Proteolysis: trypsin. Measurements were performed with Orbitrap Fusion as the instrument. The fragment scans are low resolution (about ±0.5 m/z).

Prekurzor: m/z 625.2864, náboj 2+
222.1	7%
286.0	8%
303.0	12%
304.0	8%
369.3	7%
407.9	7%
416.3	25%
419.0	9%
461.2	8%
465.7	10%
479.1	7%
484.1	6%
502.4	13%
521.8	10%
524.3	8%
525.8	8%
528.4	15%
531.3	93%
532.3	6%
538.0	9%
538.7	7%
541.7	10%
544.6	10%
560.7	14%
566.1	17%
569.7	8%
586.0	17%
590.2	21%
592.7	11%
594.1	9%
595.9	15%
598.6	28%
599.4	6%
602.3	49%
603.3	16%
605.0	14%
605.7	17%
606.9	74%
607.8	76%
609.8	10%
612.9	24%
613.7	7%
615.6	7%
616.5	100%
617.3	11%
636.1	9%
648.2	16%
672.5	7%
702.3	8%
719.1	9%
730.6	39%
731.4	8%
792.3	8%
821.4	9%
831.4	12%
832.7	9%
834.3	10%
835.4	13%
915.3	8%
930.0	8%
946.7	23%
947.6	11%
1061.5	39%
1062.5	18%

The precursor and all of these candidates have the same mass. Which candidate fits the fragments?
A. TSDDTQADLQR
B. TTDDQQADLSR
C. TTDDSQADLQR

Candidate A. b and y ions matched: 13 for A, 1 for B and 10 for C.

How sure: very high, 99%
Interpreted peaks:
| m/z | ion |
|---|---|
| 303.0 | y2 +QR |
| 416.3 | y3 +L |
| 531.3 | y4 +D |
| 602.3 | y5 +A |
| 730.6 | y6 +Q |
| 831.4 | y7 +T |
| 1061.5 | y9 +DD |
| 419.0 | b4 |
| 648.2 | b6 +TQ |
| 834.3 | b8 +AD |
| 702.3 | b7-17 |
| 616.5 | precursor-18^2+ |
| 532.3 | y4 13C |
| 603.3 | y5 13C |
| 1062.5 | y9 13C |